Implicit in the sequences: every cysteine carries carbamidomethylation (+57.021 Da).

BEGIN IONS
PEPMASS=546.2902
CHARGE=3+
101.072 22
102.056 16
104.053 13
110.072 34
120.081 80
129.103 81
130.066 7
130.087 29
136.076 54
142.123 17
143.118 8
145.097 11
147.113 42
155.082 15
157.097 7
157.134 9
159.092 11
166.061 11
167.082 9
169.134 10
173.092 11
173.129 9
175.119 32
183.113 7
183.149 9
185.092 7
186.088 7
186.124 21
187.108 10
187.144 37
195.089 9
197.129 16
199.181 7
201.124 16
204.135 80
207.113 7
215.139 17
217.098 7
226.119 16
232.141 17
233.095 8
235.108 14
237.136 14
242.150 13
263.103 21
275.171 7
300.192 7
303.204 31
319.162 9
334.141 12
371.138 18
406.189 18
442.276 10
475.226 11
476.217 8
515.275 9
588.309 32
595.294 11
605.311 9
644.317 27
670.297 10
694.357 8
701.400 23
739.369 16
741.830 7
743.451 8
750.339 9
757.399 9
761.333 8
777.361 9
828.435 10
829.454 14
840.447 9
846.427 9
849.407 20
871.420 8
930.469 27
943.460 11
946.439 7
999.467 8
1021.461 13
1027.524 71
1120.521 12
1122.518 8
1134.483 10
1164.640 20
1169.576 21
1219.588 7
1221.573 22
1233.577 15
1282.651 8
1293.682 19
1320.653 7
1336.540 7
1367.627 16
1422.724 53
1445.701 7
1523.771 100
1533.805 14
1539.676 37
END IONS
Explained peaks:
y1 +K 147.113
y2 +G 204.135
y3 +V 303.204
y11 1164.640
y12 +E 1293.682
y13 +E 1422.724
y14 +T 1523.771
b2 +IT 215.139
b10 1122.518
y1-18 129.103
y1-17 130.087
y2-18 186.124
y2-17 187.108
b2-18 197.129
a2 187.144
int(SLV) 300.192
imm E 102.056
imm Y 136.076
Peptide: ITEEYRDGASLVVGK, 99%
Molecular formula: C71H117N19O25
Calculated monoisotopic mass: 1635.8468 Da
Precursor mass error: +1.2 ppm
Bonds covered: 8 of 14
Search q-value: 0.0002
Observed mass: 1635.849 Da

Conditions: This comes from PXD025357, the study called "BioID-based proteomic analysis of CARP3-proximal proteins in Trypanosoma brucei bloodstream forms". Taxonomy: Trypanosoma brucei. Sample conditions: material: cells; time: bloodstream form. The digesting enzyme was trypsin. Note that the instrument was Q Exactive. Fragments with a clear isotope pattern were recalculated as singly charged ions.